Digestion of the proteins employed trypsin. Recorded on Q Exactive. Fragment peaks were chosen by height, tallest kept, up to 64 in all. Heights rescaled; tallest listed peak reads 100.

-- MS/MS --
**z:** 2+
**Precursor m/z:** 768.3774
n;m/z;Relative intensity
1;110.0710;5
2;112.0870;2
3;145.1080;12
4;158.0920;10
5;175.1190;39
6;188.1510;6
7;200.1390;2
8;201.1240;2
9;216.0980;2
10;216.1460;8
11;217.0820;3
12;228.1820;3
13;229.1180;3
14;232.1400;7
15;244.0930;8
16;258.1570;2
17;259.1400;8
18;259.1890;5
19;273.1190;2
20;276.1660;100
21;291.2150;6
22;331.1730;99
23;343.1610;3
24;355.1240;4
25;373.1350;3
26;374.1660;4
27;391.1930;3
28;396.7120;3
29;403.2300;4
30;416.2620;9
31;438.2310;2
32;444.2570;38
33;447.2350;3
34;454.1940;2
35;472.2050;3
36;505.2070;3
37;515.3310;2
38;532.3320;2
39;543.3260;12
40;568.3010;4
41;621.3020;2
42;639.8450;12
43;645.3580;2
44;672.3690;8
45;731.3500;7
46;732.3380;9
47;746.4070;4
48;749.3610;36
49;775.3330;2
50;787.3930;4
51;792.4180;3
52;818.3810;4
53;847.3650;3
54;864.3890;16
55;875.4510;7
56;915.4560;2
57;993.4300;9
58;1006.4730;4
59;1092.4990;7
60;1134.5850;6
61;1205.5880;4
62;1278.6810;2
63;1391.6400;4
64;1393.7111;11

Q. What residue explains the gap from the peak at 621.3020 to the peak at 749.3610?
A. Measured gap 128.0590 versus residue mass 128.0586: a match to glutamine (Q).

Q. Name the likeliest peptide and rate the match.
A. (+144.10)-ADIVEN(+0.98)QVMDTR, probability 0.99

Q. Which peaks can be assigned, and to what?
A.
Imm-R-NH3: 112.0870
cleaved tag: 145.1080
y1-NH3: 158.0920
y1: 175.1190
a1: 188.1510
int(DI-CO): 201.1240
int(N(+0.98)Q-CO): 216.0980
b1: 216.1460
int(DT): 217.0820
int(DI): 229.1180
int(N(+0.98)Q): 244.0930
y2-H2O: 258.1570
y2-NH3: 259.1400
y2: 276.1660
b2: 331.1730
int(N(+0.98)QV): 343.1610
int(EN(+0.98)Q-H2O): 355.1240
int(EN(+0.98)Q): 373.1350
y3-NH3: 374.1660
y3: 391.1930
a3: 416.2620
b3: 444.2570
int(VEN(+0.98)Q): 472.2050
y4-NH3: 505.2070
a4: 515.3310
b4: 543.3260
y5: 621.3020
b5: 672.3690
y6-H2O: 731.3500
y6-NH3: 732.3380
y6: 749.3610
b6: 787.3930
y7-NH3: 847.3650
y7: 864.3890
b7: 915.4560
y8: 993.4300
y9: 1092.4990
y10: 1205.5880

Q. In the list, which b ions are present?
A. b1, b2, b3, b4, b5, b6 and b7.

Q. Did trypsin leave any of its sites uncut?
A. It has none.

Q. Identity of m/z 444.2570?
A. The signal at m/z 444.2570 corresponds to b3, namely the first 3 residues (ADI), charge 1+.